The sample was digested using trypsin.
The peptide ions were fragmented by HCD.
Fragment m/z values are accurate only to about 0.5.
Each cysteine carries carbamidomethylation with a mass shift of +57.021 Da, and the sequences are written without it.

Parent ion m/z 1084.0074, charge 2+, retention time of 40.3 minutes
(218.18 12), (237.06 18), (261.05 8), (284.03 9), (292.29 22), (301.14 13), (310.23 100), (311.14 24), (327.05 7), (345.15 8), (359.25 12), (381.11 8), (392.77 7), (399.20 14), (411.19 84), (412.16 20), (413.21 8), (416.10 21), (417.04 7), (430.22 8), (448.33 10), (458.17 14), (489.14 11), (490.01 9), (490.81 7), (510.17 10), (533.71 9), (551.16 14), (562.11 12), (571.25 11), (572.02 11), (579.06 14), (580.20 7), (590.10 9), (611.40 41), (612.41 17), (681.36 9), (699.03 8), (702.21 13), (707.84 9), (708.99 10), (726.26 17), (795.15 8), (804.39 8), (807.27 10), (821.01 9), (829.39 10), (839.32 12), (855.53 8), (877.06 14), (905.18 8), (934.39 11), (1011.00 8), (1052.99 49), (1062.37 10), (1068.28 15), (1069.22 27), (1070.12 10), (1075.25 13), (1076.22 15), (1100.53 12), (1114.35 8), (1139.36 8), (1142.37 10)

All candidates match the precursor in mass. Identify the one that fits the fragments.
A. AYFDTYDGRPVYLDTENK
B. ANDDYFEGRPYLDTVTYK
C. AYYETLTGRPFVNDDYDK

ANDDYFEGRPYLDTVTYK (B). Matched b and y ions by option: 4 for A, 15 for B and 2 for C.

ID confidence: 99%
Interpreted peaks: 284.03 is b3-NH3; 301.14 is b3; 310.23 is y2; 399.20 is b4-NH3; 411.19 is y3; 412.16 is y3 isotope; 416.10 is b4; 417.04 is b4 isotope; 510.17 is y4; 551.16 is a5; 562.11 is b5-NH3; 579.06 is b5; 580.20 is b5 isotope; 611.40 is y5; 612.41 is y5 isotope; 726.26 is b6 or y6; 795.15 is y13++; 839.32 is y7; 855.53 is b7; 1068.28 is b9; 1075.25 is precursor-H2O++